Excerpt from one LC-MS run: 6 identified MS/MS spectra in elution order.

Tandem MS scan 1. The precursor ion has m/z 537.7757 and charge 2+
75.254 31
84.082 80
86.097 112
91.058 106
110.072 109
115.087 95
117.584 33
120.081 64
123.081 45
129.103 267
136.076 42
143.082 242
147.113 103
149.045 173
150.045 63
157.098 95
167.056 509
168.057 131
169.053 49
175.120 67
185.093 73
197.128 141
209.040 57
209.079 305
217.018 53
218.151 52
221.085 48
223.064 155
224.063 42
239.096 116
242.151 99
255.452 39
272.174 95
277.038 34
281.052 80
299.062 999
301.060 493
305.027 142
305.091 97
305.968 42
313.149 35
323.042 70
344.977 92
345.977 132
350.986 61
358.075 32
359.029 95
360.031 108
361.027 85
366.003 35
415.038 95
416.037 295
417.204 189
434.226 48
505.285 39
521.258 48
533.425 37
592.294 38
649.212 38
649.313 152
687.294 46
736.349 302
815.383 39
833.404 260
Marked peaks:
736.349,y(8)
129.103,y(1)-H2O
833.404,y(9)
143.082,b(2)
417.204,y(9)++
649.313,y(7)
147.113,y(1)
242.151,b(3)
115.087,a(2)
84.082,immonium K-NH3
521.258,y(5)
434.226,y(4)
815.383,y(9)-H2O
592.294,y(6)
313.149,PSGA internal
What it could be:
1. AAVPSGASTGEK (prob. 99%)
Mods: none; Explained intensity: 25%; Bonds covered: 8 of 11; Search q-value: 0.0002

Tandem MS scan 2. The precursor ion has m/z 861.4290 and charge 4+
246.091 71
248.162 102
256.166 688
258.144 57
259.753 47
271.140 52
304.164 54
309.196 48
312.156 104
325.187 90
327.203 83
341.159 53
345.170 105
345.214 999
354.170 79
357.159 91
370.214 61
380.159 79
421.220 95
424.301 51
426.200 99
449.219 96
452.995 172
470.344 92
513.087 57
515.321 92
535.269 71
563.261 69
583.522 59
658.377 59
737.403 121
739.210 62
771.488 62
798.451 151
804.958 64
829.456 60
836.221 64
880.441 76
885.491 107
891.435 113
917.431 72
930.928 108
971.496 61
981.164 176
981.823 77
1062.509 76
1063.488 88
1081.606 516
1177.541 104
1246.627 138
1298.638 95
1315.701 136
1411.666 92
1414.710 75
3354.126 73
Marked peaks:
345.214,y(3)
256.166,b(3)
1081.606,y(10)
798.451,y(7)
1315.701,y(12)
885.491,y(8)
312.156,PVD internal
248.162,y(2)
426.200,NPVD internal
449.219,PVDH internal
421.220,HPVS internal
515.321,y(5)
327.203,y(3)-H2O
1062.509,b(10)
341.159,PWG internal
What it could be:
1. GVVM[Oxidation]NPVDHPHGGGEGKSGQGNPHPVSPWGLPTK (prob. 90%)
Mods: oxidation on M4; Explained intensity: 51%; Bonds covered: 9 of 33; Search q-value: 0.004

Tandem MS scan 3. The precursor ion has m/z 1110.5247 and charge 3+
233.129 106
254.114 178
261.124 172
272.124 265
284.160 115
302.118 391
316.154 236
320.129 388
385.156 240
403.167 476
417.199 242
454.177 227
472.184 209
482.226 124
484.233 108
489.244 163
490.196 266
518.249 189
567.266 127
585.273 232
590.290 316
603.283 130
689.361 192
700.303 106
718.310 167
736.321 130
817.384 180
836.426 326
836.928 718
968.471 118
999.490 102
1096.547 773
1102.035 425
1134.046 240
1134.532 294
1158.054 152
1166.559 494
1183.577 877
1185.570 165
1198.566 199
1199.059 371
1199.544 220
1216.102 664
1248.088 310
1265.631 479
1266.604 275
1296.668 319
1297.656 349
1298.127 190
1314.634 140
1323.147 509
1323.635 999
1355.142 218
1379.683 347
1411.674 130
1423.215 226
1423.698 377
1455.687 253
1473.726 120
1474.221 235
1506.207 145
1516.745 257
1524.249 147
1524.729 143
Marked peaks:
1183.577,y(10)
1096.547,y(9)
836.928,y(14)++
1323.147,y(23)-CH4SO++
1166.559,y(10)-NH3
403.167,b(4)-H2O
1102.035,y(19)-CH4SO++
302.118,b(3)-H2O
320.129,b(3)
1199.059,y(20)++ 13C
1379.683,y(24)-CH4SO++
836.426,y(7)
1296.668,y(11)
590.290,y(5)
1248.088,y(21)++
490.196,b(5)-H2O
1516.745,y(13)
417.199,TSLD internal
1134.046,y(19)++
316.154,SLD internal
1355.142,y(23)++
1198.566,y(20)++
689.361,y(6)
817.384,b(8)-H2O
261.124,PY internal
718.310,b(7)-H2O
489.244,y(4)
1411.674,y(24)++
603.283,b(6)-H2O
736.321,b(7)
233.129,PY-CO internal
999.490,y(8)
What it could be:
1. SMTTSLDVVEGM[Oxidation]QFDRGYISPYFVTNAER (prob. 99%)
Mods: oxidation on M12; Explained intensity: 57%; Bonds covered: 17 of 28; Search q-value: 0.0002

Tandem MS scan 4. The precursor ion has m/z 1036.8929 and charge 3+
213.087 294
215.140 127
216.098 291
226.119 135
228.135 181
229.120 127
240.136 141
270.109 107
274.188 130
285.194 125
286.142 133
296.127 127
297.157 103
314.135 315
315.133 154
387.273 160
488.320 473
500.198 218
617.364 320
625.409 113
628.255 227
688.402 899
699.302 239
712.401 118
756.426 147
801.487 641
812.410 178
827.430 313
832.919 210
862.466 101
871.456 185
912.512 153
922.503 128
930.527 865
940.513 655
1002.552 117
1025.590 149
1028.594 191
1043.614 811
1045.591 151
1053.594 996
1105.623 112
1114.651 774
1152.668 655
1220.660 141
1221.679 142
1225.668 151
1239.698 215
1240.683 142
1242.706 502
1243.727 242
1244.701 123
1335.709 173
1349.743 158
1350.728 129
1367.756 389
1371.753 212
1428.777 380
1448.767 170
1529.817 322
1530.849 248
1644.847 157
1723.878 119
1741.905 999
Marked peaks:
1741.905,y(16)
1053.594,b(10)
688.402,y(6)
930.527,y(8)
1043.614,y(9)
1114.651,y(10)
1152.668,b(11)
940.513,b(9)
801.487,y(7)
1242.706,y(11)
488.320,y(4)
1367.756,b(13)
1428.777,y(13)
1529.817,y(14)
617.364,y(5)
314.135,PDT internal
827.430,b(8)
213.087,PD internal
216.098,SQ internal
500.198,PDTGE internal
1239.698,b(12)
1371.753,y(12)
871.456,y(16)++
228.135,VQ internal
387.273,y(3)
1349.743,b(13)-H2O
1644.847,y(15)
315.133,QAD internal
912.512,y(8)-H2O
1221.679,b(12)-H2O
226.119,QP internal
274.188,y(2)
1350.728,b(13)-NH3
922.503,b(9)-H2O
296.127,PDT-H2O internal
215.140,TL internal
229.120,DL internal
1723.878,y(16)-H2O
712.401,b(7)
What it could be:
1. KLGVQADDLLVSQPDTGEQALEIAETLVR (prob. 99%)
Mods: none; Explained intensity: 78%; Bonds covered: 21 of 28; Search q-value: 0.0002

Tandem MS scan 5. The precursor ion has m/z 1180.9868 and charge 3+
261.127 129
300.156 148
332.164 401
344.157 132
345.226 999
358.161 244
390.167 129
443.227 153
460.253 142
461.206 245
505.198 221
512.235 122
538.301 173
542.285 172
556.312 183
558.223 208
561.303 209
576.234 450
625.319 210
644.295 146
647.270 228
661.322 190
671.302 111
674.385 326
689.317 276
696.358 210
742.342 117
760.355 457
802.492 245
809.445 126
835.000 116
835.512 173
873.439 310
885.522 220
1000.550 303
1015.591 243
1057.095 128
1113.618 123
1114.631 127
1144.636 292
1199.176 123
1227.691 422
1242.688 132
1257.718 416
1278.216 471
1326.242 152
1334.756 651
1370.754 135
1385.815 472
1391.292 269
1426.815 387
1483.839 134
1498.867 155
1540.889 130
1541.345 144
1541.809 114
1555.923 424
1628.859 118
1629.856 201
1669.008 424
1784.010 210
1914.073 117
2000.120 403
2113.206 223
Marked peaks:
345.226,y(3)
1334.756,y(25)++
1385.815,y(12)
1278.216,y(24)++
760.355,b(7)
576.234,b(5)
1555.923,y(14)
1669.008,y(15)
1227.691,y(23)++
1257.718,y(11)
2000.120,y(18)
332.164,b(3)
1426.815,y(27)++
674.385,y(6)
873.439,b(8)
1000.550,y(18)++
1144.636,y(10)
689.317,b(6)
1391.292,y(26)++
461.206,b(4)
802.492,y(7)
358.161,LED internal
1015.591,y(9)
2113.206,y(19)
505.198,M[Oxidation]LED internal
1784.010,y(16)
625.319,b(6)-CH4SO
696.358,b(7)-CH4SO
561.303,y(5)
558.223,b(5)-H2O
1629.856,b(16) 13C
661.322,a(6)
443.227,y(4)-NH3
1326.242,y(25)-NH3++
300.156,DIA internal
1541.345,b(29)++
460.253,y(4)
344.157,TGGQ internal
1540.889,y(29)++
261.127,M[Oxidation]L internal
390.167,M[Oxidation]LE internal
1057.095,y(19)++
809.445,b(8)-CH4SO
1199.176,y(22)++
512.235,b(5)-CH4SO
1628.859,b(16)
742.342,b(7)-H2O
835.000,y(15)++
1541.809,b(15)
671.302,b(6)-H2O
What it could be:
1. AM[Oxidation]LEDIAILTGGQVISEDLGIKLENVKLTDLGR (prob. 99%)
Mods: oxidation on M2; Explained intensity: 86%; Bonds covered: 24 of 32; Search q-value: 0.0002

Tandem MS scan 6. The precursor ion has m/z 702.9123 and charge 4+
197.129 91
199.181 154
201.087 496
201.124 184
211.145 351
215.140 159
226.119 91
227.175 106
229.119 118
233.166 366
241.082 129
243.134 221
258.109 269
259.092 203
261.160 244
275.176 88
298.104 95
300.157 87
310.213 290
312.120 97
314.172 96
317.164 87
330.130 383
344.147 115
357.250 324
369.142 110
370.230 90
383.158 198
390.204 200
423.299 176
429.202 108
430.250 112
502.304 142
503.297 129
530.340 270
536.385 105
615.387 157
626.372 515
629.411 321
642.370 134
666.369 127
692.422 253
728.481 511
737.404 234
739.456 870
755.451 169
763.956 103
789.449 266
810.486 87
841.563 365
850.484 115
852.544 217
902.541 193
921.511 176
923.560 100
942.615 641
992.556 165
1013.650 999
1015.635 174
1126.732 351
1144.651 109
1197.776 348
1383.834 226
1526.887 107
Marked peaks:
1013.650,y(9)
942.615,y(8)
728.481,y(6)
330.130,AEE internal
841.563,y(7)
1126.732,y(10)
1197.776,y(11)
629.411,y(5)
310.213,PLV internal
530.340,y(4)
258.109,GEA internal
692.422,y(13)++
1383.834,y(13)
423.299,PLVI internal
755.451,b(7)
642.370,b(6)
429.202,AEEV internal
536.385,PLVII internal
312.120,AEE-H2O internal
314.172,IAE internal
What it could be:
1. M[Oxidation]GKPLVIIAEEVEGEALATLVVNKLR (prob. 90%)
Mods: oxidation on M1; Explained intensity: 42%; Bonds covered: 11 of 25; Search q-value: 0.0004

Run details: Organism(s): Nitrospira moscoviensis. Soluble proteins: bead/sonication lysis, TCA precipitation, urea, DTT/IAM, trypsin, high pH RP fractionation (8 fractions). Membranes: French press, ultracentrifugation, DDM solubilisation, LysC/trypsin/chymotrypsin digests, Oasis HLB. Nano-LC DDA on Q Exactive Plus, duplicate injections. Conditions of this sample: strain: M-1; genome: NZ_CP011801.1; material: cells; medium: NOB mineral salts medium with nitrite; setting: membrane bioreactor, steady state; extract: membrane protein fraction (DDM solubilised). Protease: trypsin.